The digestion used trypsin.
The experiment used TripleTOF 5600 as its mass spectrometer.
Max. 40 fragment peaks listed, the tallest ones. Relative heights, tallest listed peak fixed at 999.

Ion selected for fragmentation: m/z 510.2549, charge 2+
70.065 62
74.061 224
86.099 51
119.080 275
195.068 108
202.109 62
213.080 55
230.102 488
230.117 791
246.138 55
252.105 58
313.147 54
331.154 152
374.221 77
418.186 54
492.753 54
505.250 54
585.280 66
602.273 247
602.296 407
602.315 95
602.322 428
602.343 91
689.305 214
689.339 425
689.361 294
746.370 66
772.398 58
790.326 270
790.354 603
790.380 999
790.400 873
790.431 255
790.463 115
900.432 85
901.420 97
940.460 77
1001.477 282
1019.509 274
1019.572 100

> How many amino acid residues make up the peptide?
Number of residues: 9.

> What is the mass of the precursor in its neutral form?
Subtract 1.00728 from the m/z and multiply the result by 2: 1018.495 Da.

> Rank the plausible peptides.
TQTSPMQAR [high]

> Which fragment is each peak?
70.065 is immonium P, 74.061 is a1, 213.080 is b2-17, 230.117 is b2, 313.147 is b3-18, 331.154 is b3, 374.221 is y3, 418.186 is b4, 505.250 is y4, 585.280 is y5-17, 602.315 is y5, 689.339 is y6, 772.398 is y7-18, 790.380 is y7, 900.432 is y8-18, 901.420 is y8-17

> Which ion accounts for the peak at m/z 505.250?
The peak at m/z 505.250 belongs to y4, i.e. the last 4 residues (MQAR), charge 1+.

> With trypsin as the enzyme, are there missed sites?
The peptide contains none.

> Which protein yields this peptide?
Phenylalanine--tRNA ligase alpha subunit (pheS, A5VKV1, Limosilactobacillus reuteri), residues 171 to 179.